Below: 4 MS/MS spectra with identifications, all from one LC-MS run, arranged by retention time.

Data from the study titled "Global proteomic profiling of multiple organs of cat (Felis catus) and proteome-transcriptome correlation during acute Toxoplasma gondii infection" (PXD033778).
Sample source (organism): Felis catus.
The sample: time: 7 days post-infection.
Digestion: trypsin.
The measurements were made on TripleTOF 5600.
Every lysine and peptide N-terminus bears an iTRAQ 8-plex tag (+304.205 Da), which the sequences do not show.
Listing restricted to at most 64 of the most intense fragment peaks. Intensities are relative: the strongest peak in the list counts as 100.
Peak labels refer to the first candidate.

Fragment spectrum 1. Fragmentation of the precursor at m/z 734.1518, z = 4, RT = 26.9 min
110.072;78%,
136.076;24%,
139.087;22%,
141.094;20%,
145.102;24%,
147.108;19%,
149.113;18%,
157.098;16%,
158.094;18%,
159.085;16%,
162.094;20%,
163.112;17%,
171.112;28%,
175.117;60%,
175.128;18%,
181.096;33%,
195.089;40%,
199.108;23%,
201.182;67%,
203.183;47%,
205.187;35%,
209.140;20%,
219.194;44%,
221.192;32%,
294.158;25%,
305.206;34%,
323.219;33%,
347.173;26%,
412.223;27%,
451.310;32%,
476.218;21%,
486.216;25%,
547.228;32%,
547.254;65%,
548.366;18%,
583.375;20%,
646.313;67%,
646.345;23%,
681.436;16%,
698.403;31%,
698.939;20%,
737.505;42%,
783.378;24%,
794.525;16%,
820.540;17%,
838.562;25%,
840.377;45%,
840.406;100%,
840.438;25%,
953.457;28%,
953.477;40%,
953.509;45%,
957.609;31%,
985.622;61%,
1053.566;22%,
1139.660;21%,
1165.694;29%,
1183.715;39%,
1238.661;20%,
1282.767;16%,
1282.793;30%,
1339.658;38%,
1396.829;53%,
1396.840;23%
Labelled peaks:
mz,ion
175.117,y1+
347.173,y3+
476.218,y4+
547.254,y5+
646.313,y6+
783.378,y7+
840.406,y8+
953.477,y9+
1339.658,y13+
737.505,b1+
838.562,b2+
985.622,b3+
1183.715,b5+
1282.793,b6+
1396.840,b7+
158.094,y1-NH3+
820.540,b2-H2O+
294.158,internal GHV
486.216,internal PTTGE
110.072,H immonium
First choice: KTFPTVNPTTGEVIGHVAEGDR [0.99]
Modifications: only the fixed ones
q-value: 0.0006
Organism: Felis catus
Order taken from the database: P4-T5, P8-T9, T10-V13, G20-D21

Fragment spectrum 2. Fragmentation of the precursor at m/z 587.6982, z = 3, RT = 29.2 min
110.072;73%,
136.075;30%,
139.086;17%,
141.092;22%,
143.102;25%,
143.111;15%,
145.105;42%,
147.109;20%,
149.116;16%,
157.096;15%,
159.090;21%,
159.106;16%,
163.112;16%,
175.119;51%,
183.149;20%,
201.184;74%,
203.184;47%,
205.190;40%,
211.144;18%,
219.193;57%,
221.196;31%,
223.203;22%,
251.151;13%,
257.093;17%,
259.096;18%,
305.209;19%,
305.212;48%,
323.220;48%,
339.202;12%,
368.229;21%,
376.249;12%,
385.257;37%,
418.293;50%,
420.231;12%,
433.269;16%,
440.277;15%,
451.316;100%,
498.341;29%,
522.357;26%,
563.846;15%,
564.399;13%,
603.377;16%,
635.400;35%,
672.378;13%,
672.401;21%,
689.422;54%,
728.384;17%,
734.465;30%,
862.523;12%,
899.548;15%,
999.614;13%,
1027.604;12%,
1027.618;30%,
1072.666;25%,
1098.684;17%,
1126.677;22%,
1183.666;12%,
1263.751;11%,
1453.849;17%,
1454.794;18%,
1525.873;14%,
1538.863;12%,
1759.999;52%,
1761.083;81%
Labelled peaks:
mz,ion
175.119,y1+
385.257,y3+
498.341,y4+
635.400,y5+
734.465,y6+
862.523,y7+
1072.666,y9+
672.401,y11++
418.293,b1+
689.422,b3+
899.548,b5+
1027.618,b6+
1126.677,b7+
563.846,b7++
1263.751,b8+
368.229,y3-NH3+
1098.684,a7+
1761.083,precursor+
339.202,internal PLQ
110.072,H immonium
305.212,intact tag
First choice: LRDPLQVHLPLR [0.99]
Modifications: only the fixed ones
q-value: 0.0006
Organism: Felis catus
Order taken from the database: R2-D3, P4-L5, P10-L11

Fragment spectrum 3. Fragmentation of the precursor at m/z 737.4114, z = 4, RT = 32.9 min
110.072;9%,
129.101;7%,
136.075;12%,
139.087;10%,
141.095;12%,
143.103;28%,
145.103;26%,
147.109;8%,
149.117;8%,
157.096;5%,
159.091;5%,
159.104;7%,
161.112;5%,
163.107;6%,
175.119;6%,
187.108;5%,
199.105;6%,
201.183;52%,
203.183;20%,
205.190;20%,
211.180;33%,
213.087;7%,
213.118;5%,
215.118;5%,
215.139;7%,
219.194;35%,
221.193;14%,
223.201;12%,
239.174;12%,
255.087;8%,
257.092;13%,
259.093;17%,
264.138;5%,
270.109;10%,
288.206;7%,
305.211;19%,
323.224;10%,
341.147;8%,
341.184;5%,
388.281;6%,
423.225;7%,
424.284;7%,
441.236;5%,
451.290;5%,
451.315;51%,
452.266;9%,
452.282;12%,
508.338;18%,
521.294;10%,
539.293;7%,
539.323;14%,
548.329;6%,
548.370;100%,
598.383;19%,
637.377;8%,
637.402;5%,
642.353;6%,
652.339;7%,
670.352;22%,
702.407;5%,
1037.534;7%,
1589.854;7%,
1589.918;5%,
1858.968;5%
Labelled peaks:
mz,ion
451.315,y1+
548.370,y2+
452.282,b1+
539.323,b2+
670.352,b3+
702.407,b7++
1589.854,b9+
1858.968,b12+
521.294,b2-H2O+
652.339,b3-H2O+
424.284,a1+
642.353,a3+
270.109,internal GPD
341.147,internal GEGP
637.402,internal GFK
305.211,intact tag
First choice: FSMPGFKGEGPDVDVNLPK [0.90]
Modifications: only the fixed ones
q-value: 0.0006
Organism: Felis catus
Order taken from the database: P4-K7, G8-E9, G10-D12, V13-L17

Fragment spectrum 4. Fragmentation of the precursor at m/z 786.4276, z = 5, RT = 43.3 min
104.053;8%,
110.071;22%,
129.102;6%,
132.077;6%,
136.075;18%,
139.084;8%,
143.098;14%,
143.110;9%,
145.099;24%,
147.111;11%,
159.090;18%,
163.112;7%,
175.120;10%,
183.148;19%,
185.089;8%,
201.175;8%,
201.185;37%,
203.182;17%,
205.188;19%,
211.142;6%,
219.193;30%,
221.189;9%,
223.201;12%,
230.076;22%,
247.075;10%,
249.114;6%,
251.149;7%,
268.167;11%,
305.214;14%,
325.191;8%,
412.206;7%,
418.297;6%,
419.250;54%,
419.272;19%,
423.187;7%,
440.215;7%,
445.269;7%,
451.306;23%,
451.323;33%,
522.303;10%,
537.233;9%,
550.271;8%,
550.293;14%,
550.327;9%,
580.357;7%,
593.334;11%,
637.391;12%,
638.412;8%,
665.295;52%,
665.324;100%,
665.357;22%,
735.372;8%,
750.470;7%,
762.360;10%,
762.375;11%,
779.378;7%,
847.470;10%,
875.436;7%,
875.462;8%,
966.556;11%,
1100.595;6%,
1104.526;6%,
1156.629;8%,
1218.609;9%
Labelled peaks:
mz,ion
451.323,y1+
637.391,y2+
750.470,y3+
966.556,y5+
1156.629,y14++
419.250,b1+
550.293,b2+
665.324,b3+
762.375,b4+
875.462,b5+
1104.526,b7+
522.303,a2+
440.215,internal DPLN
104.053,M immonium
110.071,H immonium
159.090,W immonium
305.214,intact tag
First choice: NMDPLNDNIATLLHQSSDKFVSELWK [0.90]
Modifications: only the fixed ones
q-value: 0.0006
Organism: Felis catus
Order taken from the database: N6-D7, N8-L12, L13-V21, S22-E23